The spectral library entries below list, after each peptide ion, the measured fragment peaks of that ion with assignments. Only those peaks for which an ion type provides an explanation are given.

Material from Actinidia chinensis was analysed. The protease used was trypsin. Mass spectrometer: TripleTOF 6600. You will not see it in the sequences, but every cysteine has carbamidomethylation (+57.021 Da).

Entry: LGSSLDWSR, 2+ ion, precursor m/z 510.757
158.093 18 y1-NH3
171.112 15 b2
262.153 15 y2
327.169 10 b4-H2O
416.700 18 y7-H2O^2
440.243 10 b5-H2O
445.211 10 y8-H2O^2
448.229 38 y3
458.265 13 b5
501.758 42 p-H2O^2
563.253 51 y4
676.346 48 y5
763.376 36 y6
850.406 66 y7
889.417 18 y8-H2O
907.420 100 y8
Estimated probability: 99%

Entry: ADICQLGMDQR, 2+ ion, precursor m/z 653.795
133.042 3 immonium C(cam)
159.076 1 a2
175.119 3 y1
187.071 4 b2
272.157 2 a3
289.096 8 int(CQ)
299.172 2 int(QLG)
300.158 7 b3
303.177 24 y2
402.181 8 int(ICQ)
418.201 10 y3
432.190 4 a4
460.187 6 b4
495.710 3 y8-NH3^2
504.225 11 y8^2
549.244 11 y4
560.765 8 y9^2
570.237 3 b5-H2O
571.224 2 b5-NH3
588.245 12 b5
606.264 100 y5
644.795 3 p-H2O^2
645.283 4 p-NH3^2
673.333 6 a6
683.315 2 b6-H2O
684.294 5 b6-NH3
701.324 19 b6
719.347 56 y6
758.347 5 b7
829.401 2 y7-H2O
830.375 4 y7-NH3
847.404 47 y7
861.389 1 a8
872.376 2 b8-NH3
889.386 3 b8
989.425 3 y8-H2O
990.412 5 y8-NH3
1007.433 46 y8
1120.517 7 y9
1132.475 2 b10
Estimated probability: 99%

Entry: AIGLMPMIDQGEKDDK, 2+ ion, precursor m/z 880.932
185.129 2 b2
242.151 10 b3
262.140 2 y2
302.154 2 int(GLM)
355.236 11 b4
457.211 2 int(PMID)
486.274 6 b5
638.299 9 y11^2
691.327 2 y6
703.816 5 y12^2
788.868 6 y14^2
802.356 3 y7-NH3
819.373 5 y7
934.407 5 y8
942.487 1 b9
1047.490 4 y9
1178.533 4 y10
1257.580 4 y11-H2O
1275.589 100 y11
1406.635 17 y12
1499.731 4 b14
Estimated probability: 99%

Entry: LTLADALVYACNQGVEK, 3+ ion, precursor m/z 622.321
129.101 5 y1-H2O
136.076 79 immonium Y
147.113 9 y1
215.140 13 b2
276.155 7 y2
300.158 5 int(LAD)
310.213 9 b3-H2O
399.261 7 b4
496.274 6 b5-H2O
514.285 5 b5
534.743 13 y9^2
543.271 7 y5-NH3
567.310 14 b6-H2O
585.324 27 b6
657.317 5 y6-NH3
674.352 21 y6
680.394 14 b7-H2O
698.404 30 b7
779.470 20 b8-H2O
797.471 36 b8
817.362 7 y7-NH3
834.373 78 y7
905.412 100 y8
942.528 7 b9-H2O
1068.480 74 y9
1167.554 16 y10
Estimated probability: 99%

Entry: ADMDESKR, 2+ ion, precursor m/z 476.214
104.050 14 immonium M
159.076 9 a2
175.119 9 y1
187.072 10 b2
383.183 74 y6^2
390.244 21 y3
440.695 28 y7^2
501.272 6 y4-H2O
519.284 30 y4
562.180 3 b5
617.291 5 y5-NH3
634.318 100 y5
748.327 3 y6-NH3
765.355 70 y6
862.365 4 y7-H2O
880.394 11 y7
Estimated probability: 99%

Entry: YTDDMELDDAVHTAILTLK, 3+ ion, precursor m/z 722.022
110.073 4 immonium H
129.102 8 y1-H2O
130.088 6 y1-NH3
136.075 63 immonium Y
147.112 6 y1
231.060 7 int(DD)
237.124 47 a2
247.110 7 b2-H2O
260.198 4 y2
265.120 35 b2
380.142 7 b3
439.776 6 y8-H2O^2
463.147 6 int(TDDM)
474.329 10 y4
489.200 4 int(DMEL)
495.171 11 b4
626.215 7 b5
648.864 8 y12^2
658.452 7 y6
705.405 28 y13^2
716.014 10 p-H2O^3
716.358 8 p-NH3^3
759.491 8 y7
892.960 22 y16^2
896.550 31 y8
992.482 4 y18-NH3^2
1066.658 4 y10
1169.448 3 b10
1296.722 10 y12
1409.783 11 y13
1520.831 6 y14-H2O
1538.847 27 y14
1669.882 24 y15
1899.937 100 y17
2000.987 31 y18
2164.055 44 p
Estimated probability: 99%